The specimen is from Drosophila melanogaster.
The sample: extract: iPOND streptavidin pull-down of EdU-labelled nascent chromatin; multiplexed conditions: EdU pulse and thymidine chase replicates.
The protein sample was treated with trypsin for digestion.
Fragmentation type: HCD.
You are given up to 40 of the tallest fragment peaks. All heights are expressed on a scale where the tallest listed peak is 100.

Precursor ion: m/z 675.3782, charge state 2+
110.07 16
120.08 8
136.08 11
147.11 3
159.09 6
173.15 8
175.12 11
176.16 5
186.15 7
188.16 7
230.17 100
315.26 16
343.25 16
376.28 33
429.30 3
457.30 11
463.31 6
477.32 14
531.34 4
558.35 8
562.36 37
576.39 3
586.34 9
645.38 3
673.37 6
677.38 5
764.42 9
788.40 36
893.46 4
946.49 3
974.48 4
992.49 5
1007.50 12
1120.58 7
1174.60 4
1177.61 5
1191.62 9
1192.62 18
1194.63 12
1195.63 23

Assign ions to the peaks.
159.09 = imm. W, 230.17 = tag ion, 315.26 = a1, 343.25 = b1, 376.28 = y1, 429.30 = a2, 457.30 = b2, 558.35 = a3, 562.36 = y2, 586.34 = b3, 645.38 = a4, 673.37 = b4, 677.38 = y3, 764.42 = y4, 788.40 = b5, 893.46 = y5, 946.49 = a6, 974.48 = b6, 1007.50 = y6

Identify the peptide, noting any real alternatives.
(tmt)-LNESDWK(tmt)
Probability: 0.99

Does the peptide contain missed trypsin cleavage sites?
Zero missed sites.

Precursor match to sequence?
Calculation gives m/z 675.3769, hence an error of +1.9 ppm.

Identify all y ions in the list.
y1, y2, y3, y4, y5 and y6.

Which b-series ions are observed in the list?
b1, b2, b3, b4, b5 and b6.